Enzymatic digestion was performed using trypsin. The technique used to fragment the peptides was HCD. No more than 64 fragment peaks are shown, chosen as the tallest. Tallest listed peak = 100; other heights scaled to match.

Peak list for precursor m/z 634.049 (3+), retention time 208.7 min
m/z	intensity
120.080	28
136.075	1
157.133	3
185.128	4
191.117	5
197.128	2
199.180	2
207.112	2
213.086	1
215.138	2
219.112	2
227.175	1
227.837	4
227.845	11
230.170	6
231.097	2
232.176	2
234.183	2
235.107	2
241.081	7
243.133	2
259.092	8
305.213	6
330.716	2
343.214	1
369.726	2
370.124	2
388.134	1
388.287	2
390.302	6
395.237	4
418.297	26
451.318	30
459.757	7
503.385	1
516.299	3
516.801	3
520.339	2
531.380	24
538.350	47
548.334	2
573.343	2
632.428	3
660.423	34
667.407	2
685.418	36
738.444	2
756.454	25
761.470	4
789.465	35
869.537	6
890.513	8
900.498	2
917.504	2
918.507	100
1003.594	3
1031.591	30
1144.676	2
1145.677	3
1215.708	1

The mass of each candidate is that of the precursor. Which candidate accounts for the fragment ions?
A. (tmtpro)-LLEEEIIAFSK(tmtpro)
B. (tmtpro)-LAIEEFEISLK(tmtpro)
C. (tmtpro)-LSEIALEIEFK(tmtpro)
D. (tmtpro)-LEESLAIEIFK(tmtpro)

Option: A; peptide: (tmtpro)-LLEEEIIAFSK(tmtpro). Ion types: b and y; matched: 14 for A, 2 for B, 2 for C and 2 for D.

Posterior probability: 0.99
Peak identities: immonium F = 120.080; int IA-CO = 157.133; int IA = 185.128; int AF-CO = 191.117; int II-CO = 199.180; int FS-CO = 207.112; int LE-CO = 215.138; int AF = 219.112; int II = 227.175; int EE-CO = 231.097; int FS = 235.107; int EE-H2O = 241.081; int LE = 243.133; int EE = 259.092; whole tag = 305.213; y3²⁺ = 343.214; y4-H2O²⁺ = 369.726; int EEE-H2O = 370.124; int EEE = 388.134; a1 = 390.302; b1 = 418.297; y1 = 451.318; a2 = 503.385; y2-H2O = 520.339; b2 = 531.380; y2 = 538.350; a3 = 632.428; b3 = 660.423; y3-H2O = 667.407; y3 = 685.418; y4-H2O = 738.444; y4 = 756.454; a4 = 761.470; b4 = 789.465; y5 = 869.537; a5 = 890.513; b5-H2O = 900.498; b5 = 918.507; a6 = 1003.594; b6 = 1031.591; b7 = 1144.676; b8 = 1215.708